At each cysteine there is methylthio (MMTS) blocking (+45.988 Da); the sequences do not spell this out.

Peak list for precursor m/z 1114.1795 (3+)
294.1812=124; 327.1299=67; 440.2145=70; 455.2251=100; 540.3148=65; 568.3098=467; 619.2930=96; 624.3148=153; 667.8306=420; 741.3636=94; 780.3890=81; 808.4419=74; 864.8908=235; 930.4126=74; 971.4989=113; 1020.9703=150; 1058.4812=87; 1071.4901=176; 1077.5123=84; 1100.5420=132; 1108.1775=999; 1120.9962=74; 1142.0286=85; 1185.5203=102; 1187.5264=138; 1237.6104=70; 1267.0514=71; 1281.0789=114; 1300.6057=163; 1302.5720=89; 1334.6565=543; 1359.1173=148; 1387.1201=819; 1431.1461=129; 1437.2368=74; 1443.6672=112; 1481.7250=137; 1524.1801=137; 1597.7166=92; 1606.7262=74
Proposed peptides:
1. KPNDIPDYDEIGGGQEMFPHEYAISGWFK, tentative
2. KPNDLPDYDEIGGGQEMFPHEYAISGWFK, tentative
What each peak is under the best match: 1108.1775 p-H2O^3, 1387.1201 y24^2, 1334.6565 y11, 568.3098 b5, 667.8306 y11^2, 864.8908 b16^2, 1071.4901 y28^3, 1300.6057 b11, 624.3148 y5, 1020.9703 y18^2, 1359.1173 b24^2, 1187.5264 b10, 1524.1801 b27^2, 1481.7250 y12, 1100.5420 y9, 1431.1461 b26^2, 294.1812 y2, 1281.0789 y22^2, 971.4989 y8, 1443.6672 y25^2, 1185.5203 b21^2, 455.2251 b4, 741.3636 y12^2, 1597.7166 b28^2, 1302.5720 b23^2, 1058.4812 b9, 1142.0286 y20^2, 1077.5123 y19^2, 780.3890 b7, 1120.9962 b20^2, 808.4419 y7, 1606.7262 y28^2, 930.4126 b17^2, 1267.0514 b22^2, 440.2145 internal PNDI, 1237.6104 y10, 327.1299 internal PND, 540.3148 a5

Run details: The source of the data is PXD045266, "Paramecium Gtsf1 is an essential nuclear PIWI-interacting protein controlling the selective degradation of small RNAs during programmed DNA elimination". The biological source of the sample is Paramecium triaurelia. Sample conditions: strain: 51; material: whole cells; time: about 1.5 h before onset of autogamy; extract: anti-FLAG immunoprecipitation. Proteolysis was carried out with trypsin. Acquisition was done on LTQ Orbitrap Elite.